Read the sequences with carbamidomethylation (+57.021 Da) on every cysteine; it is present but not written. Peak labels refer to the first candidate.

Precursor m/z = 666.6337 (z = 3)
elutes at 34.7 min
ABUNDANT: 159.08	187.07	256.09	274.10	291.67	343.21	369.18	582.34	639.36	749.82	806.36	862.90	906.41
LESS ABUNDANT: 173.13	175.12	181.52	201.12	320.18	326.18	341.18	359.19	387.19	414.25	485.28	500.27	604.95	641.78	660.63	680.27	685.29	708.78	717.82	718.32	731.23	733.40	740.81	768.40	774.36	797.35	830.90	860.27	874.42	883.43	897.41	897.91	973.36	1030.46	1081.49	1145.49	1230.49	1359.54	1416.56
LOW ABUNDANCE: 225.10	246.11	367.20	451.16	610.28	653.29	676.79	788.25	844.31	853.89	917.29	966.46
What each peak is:
175.12: y1
343.21: y3
414.25: y4
485.28: y5
582.34: y6
291.67: y6^2
639.36: y7
320.18: y7^2
768.40: y8
883.43: y9
1030.46: y10
1145.49: y11
641.78: y12^2
685.29: y13^2
749.82: y14^2
806.36: y15^2
862.90: y16^2
906.41: y17^2
187.07: b2
274.10: b3
387.19: b4
500.27: b5
1230.49: b11
1359.54: b12
680.27: b12^2
1416.56: b13
708.78: b13^2
326.18: y3-NH3
966.46: y10-CH4SO
1081.49: y11-CH4SO
653.29: y13-CH4SO^2
717.82: y14-CH4SO^2
740.81: y14-H2O^2
774.36: y15-CH4SO^2
797.35: y15-H2O^2
830.90: y16-CH4SO^2
853.89: y16-H2O^2
874.42: y17-CH4SO^2
897.41: y17-H2O^2
256.09: b3-H2O
369.18: b4-H2O
159.08: a2
246.11: a3
359.19: a4
660.63: precursor-H2O^3
173.13: internal SL-CO
201.12: internal SL
225.10: internal SH
718.32: y14-CH4SO^2+i
897.91: y17-H2O^2+i
Top hit: DASLIESHDM[Oxidation]DEGPAAPAR [99%]
Elemental formula: C81H128N24O33S
Mass error: -0.2 ppm
Explained intensity: 91%
Protein match: Intraflagellar transport protein 46 (IFT46, A2T2X4)
Position in protein: 56-74
Protein's organism: Chlamydomonas reinhardtii
Observed mass: 1996.879 Da

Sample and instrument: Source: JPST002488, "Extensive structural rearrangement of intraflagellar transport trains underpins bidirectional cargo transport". This one is from Chlamydomonas reinhardtii. Conditions of this sample: strain: CC-4422 (dhc1b-3, mt+); genotype: dhc1b-3 temperature-sensitive dynein-2 heavy chain mutant; material: cilia; treatment: 34 °C for 10 hours, in situ DSSO cross-linking; medium: Tris-acetate-phosphate (TAP); extract: DSSO cross-linked peptides, size exclusion chromatography fraction; fraction: SEC C4. The digesting enzyme was trypsin. Run on Orbitrap Eclipse.